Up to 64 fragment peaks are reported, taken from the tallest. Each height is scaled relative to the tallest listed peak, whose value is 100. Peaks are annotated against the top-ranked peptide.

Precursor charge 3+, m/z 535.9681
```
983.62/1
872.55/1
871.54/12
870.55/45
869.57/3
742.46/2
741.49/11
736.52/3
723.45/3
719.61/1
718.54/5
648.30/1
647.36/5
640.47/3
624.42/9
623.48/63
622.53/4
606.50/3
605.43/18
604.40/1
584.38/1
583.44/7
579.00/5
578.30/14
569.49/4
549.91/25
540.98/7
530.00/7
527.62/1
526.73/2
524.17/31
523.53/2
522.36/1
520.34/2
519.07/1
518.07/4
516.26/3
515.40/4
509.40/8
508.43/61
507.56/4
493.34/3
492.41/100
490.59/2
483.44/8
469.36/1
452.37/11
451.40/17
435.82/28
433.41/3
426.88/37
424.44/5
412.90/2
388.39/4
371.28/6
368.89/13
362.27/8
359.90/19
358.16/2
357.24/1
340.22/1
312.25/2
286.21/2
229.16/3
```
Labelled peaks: 492.41 [b6 2+] | 623.48 [y3] | 508.43 [y2] | 870.55 [b5] | 426.88 [b5-H2O 2+] | 435.82 [b5 2+] | 549.91 [b7 2+] | 605.43 [y3-H2O] | 451.40 [y1] | 578.30 [b8 2+ or y8 2+] | 368.89 [y4 2+] | 871.54 [b5 isotope] | 741.49 [b4] | 624.42 [y3 isotope] | 509.40 [y2 isotope] | 362.27 [b4-H2O 2+] | 540.98 [b7-H2O 2+] | 583.44 [b2] | 371.28 [b4 2+] | 736.52 [y4] | 723.45 [b4-H2O] | 640.47 [b3] | 742.46 [b4 isotope] | 312.25 [y3 2+] | 983.62 [b6] | 584.38 [b2 isotope]
Call: [+304.2071]-FMGTELN[+0.9840]GK[+304.2071] [99%]
Mods: a TMTpro tag on the N-terminus, deamidation on N7 and a TMTpro tag on K9 | Elemental formula: C59[13C]14H118N12[15N]4O21S | Theoretical neutral mass: 1604.8729 Da | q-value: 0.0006 | Protein match: D-3-phosphoglycerate dehydrogenase (PHGDH, O43175) | Position in protein: 138-146 | Organism: Homo sapiens

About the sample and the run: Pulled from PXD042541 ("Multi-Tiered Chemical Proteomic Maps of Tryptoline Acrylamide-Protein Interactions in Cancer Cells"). Origin (species): Homo sapiens. Sample details: strain: Ramos; material: cells. Protease: trypsin. Spectra were acquired by CID fragmentation. Fragment m/z values are accurate only to about 0.5.